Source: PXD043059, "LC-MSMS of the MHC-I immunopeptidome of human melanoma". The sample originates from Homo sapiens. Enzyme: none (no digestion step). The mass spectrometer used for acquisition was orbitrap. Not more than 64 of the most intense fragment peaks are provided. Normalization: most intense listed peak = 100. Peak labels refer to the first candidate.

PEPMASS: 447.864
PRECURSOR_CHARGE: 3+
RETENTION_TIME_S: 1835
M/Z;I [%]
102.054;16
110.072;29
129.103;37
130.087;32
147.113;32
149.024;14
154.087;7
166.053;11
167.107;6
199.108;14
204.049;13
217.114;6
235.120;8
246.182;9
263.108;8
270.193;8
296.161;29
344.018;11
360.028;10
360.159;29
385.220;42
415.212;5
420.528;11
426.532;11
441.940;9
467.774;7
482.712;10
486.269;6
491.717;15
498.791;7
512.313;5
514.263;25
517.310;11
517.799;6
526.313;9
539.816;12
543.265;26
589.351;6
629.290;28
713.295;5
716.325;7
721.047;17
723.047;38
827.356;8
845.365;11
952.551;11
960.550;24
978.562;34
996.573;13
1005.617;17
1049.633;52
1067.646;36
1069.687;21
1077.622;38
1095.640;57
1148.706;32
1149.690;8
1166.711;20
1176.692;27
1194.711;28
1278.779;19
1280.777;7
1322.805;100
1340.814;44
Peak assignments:
m/z 166.053: y1 +M(ox)
m/z 263.108: y2 +P
m/z 360.159: y3 +P
m/z 713.295: y6 +SEH
m/z 270.193: b2 +RL
m/z 385.220: b3 +D
m/z 514.263: b4 +E
m/z 629.290: b5 +D
m/z 716.325: b6 +S
m/z 845.365: b7 +E
m/z 491.717: b8++ +H
m/z 199.108: y2-CH4SO
m/z 296.161: y3-CH4SO
m/z 827.356: b7-H2O
m/z 482.712: b8-H2O++
m/z 486.269: a4
m/z 426.532: prec-CH4SO+++
m/z 102.054: E immonium
m/z 110.072: H immonium
Top hit: RLDEDSEHPPM(ox) (prob. 0.99)
PTMs: oxidation on M11; Formula: C54H84N16O22S; Share of listed intensity explained: 25%; Bond coverage: 9 of 10; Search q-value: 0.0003; Protein match: WD repeat domain phosphoinositide-interacting protein 2 (WIPI2, Q9Y4P8); Location: 439-449; Residues whose order the peaks leave open: R1-L2